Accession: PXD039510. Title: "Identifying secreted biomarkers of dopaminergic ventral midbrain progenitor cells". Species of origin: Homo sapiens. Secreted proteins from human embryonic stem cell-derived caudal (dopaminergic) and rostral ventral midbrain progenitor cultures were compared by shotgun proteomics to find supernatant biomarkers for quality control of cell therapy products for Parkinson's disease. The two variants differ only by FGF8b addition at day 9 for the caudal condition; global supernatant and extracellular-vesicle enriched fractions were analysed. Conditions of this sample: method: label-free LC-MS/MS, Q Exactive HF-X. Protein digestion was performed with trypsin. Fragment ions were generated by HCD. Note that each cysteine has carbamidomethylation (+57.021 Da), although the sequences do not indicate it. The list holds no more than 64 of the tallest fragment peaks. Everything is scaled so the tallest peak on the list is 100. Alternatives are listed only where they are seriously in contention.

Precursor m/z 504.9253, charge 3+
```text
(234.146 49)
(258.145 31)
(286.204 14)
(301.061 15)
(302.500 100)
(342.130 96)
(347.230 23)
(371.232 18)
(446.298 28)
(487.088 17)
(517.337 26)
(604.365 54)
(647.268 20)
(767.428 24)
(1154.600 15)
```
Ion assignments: 234.146: y2; 347.230: y3; 446.298: y4; 517.337: y5; 604.365: y6; 767.428: y7; 647.268: b6; 258.145: SAV internal; 342.130: PED internal; 371.232: SAVL internal
Putative IDs:
* TGFPEDVYSAVLSK, 0.99
Mods: none | Theoretical neutral mass: 1511.7508 Da | Share of listed intensity explained: 70% | Cleavages seen: 7 of 13 | From protein: Cadherin-2 (CDH2, P19022) | Location: 34-47 | Precursor neutral mass: 1511.754 Da | Residues the ladder does not order: T1-D6, S13-K14